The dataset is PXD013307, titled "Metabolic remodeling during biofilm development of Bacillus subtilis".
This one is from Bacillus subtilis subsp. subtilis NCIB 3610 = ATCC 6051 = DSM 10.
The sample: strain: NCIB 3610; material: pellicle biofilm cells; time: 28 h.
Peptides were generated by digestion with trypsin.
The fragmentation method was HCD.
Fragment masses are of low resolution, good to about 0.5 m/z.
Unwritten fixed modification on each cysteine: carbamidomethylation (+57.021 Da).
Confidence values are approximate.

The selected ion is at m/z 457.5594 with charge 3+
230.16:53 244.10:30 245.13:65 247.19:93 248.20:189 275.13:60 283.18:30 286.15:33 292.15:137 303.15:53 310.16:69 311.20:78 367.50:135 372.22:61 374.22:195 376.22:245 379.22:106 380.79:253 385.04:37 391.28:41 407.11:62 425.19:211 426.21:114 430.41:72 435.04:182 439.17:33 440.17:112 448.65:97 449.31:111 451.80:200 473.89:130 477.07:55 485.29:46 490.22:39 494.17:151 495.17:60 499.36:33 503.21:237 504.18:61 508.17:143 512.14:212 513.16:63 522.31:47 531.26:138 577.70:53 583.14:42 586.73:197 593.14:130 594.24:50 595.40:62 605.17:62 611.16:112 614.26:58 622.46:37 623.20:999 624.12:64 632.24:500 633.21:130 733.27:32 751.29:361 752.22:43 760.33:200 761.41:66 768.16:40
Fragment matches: no ion series assigned
Call: not identified
Precursor neutral mass: 1369.656 Da